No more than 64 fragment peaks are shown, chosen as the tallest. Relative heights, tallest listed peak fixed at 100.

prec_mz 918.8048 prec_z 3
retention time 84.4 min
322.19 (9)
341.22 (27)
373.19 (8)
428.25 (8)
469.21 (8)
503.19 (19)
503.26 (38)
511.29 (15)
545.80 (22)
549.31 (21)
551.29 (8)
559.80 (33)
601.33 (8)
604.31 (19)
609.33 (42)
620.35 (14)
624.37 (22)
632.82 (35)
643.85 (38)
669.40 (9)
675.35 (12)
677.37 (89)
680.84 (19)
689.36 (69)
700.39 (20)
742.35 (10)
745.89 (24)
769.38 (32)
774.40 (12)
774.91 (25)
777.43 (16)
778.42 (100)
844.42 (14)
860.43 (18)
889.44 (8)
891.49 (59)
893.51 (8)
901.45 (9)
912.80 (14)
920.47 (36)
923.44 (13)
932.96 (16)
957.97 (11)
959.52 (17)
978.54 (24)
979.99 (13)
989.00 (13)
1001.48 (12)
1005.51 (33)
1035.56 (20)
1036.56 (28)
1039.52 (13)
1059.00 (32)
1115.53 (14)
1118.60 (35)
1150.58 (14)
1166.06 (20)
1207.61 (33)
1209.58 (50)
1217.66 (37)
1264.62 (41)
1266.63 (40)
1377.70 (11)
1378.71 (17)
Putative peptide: NLIEHGINNIVC[+57.0215]IGGDGSLTGANLFR - confident, 99%
Modifications: carbamidomethylation on C12
Molecular formula: C118H192N36O38S
Error: +0.2 ppm
Share of listed intensity explained: 66%
Observed mass: 2753.393 Da
Order not fixed by the main ion series: N1-I3, E4-I7, N23-L24, F25-R26
Annotation: 322.19 is y2, 549.31 is y4, 620.35 is y5, 677.37 is y6, 778.42 is y7, 891.49 is y8, 978.54 is y9, 1035.56 is y10, 1150.58 is y11, 1207.61 is y12, 604.31 is y12(2+), 1264.62 is y13, 632.82 is y13(2+), 769.38 is y15(2+), 341.22 is b3, 777.43 is b7, 1005.51 is b9, 503.26 is b9(2+), 1118.60 is b10, 559.80 is b10(2+), 1217.66 is b11, 609.33 is b11(2+), 1377.70 is b12, 689.36 is b12(2+), 745.89 is b13(2+), 774.40 is b14(2+), 860.43 is b16(2+), 989.00 is b19(2+), 1039.52 is b20(2+), 551.29 is b10-NH3(2+), 680.84 is b12-NH3(2+), 923.44 is b18-H2O(2+), 979.99 is b19-H2O(2+), 912.80 is precursor-H2O(3+), 373.19 is internal IVC[+57.0215], 1378.71 is b12 iso1

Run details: Sample species: Adineta vaga. Sample details: material: whole animal soluble protein extract. Proteins were digested with trypsin. Measurements were performed with timsTOF Pro as the instrument.